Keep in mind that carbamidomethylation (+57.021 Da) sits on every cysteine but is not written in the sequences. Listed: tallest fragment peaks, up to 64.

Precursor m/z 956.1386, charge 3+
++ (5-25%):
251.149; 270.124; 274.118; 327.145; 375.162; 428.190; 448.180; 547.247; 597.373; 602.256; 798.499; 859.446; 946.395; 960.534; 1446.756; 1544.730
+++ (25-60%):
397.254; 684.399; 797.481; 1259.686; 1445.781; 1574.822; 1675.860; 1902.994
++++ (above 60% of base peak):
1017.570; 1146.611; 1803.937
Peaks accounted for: 397.254 y3 +HLK | 597.373 y5 +SL | 684.399 y6 +S | 797.481 y7 +L | 960.534 y8 +Y | 1017.570 y9 +G | 1146.611 y10 +E | 1259.686 y11 +L | 1445.781 y12 +W | 1574.822 y13 +E | 1675.860 y14 +T | 1803.937 y16 +GA | 1902.994 y17 +V | 327.145 b3-H2O | 428.190 b4-H2O | 946.395 b10-H2O | 251.149 internal LH | 274.118 internal SW | 375.162 internal SWT
Proposed peptide: ASWTAGDFGAVGATEWLEGYLSSLHLK
Reliability: confident
Not ruled out: none in contention
Calculated monoisotopic mass: 2865.3974 Da
Mass error: -1.2 ppm
Share of listed intensity explained: 89%
Bonds covered: 13 of 26
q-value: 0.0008
Cleavage: one end was not made by the enzyme
Stretches of unproven order: A1-A10, G12-A13, S23-L24, H25-K27

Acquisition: Proteins were proteolysed with trypsin. The mass spectrometer used for acquisition was Q Exactive Plus.